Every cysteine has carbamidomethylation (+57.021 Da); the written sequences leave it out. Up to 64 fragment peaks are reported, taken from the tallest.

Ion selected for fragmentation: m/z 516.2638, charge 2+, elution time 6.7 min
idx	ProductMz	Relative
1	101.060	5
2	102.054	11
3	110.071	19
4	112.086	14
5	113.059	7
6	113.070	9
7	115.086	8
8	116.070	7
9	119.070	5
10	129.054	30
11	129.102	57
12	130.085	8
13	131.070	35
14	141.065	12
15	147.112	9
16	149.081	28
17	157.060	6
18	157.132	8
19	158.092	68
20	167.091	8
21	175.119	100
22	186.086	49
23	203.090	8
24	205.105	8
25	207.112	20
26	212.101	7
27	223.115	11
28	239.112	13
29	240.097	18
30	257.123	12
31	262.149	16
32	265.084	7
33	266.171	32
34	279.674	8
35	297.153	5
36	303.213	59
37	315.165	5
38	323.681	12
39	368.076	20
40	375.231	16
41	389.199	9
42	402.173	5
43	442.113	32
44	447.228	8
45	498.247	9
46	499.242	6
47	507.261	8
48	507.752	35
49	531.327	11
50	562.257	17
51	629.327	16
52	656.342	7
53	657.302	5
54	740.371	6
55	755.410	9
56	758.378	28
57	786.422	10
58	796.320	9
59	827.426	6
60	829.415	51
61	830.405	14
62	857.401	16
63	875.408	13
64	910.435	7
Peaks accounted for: y1 at 175.119, y2 at 262.149, y3 at 375.231, y4 at 531.327, y4++ at 266.171, y5++ at 323.681, b2 at 186.086, b3 at 257.123, b6 at 657.302, b8 at 857.401, y5-NH3 at 629.327, y5-NH3++ at 315.165, y6-NH3 at 758.378, y7-NH3 at 829.415, b3-H2O at 239.112, b3-NH3 at 240.097, a2 at 158.092, precursor-H2O++ at 507.261, precursor-NH3++ at 507.752, immonium E at 102.054, immonium R-NH3 at 112.086
Sequences that fit:
- NAAEDRISR [99%]
Chemical formula: C40H70N16O16 | Intensity explained: 48% | Cleavages seen: 7 of 8 | Source protein: Eukaryotic translation initiation factor 3 subunit A (Eif3a, P23116) | Location: 1092-1100 | Organism: Mus musculus | Order not shown by the fragments: N1-A2

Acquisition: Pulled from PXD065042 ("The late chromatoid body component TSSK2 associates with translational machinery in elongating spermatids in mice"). Derived from Mus musculus. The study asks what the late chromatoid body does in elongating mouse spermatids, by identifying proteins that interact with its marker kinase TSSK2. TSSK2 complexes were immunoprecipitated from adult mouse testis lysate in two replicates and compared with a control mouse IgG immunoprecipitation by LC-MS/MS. The sample: strain: C57BL/6; material: testis lysate; treatment: anti-TSSK2 immunoprecipitation; extract: co-immunoprecipitation on Protein G beads. Digestion: trypsin. MS instrument: Q Exactive HF | fragmentation: HCD.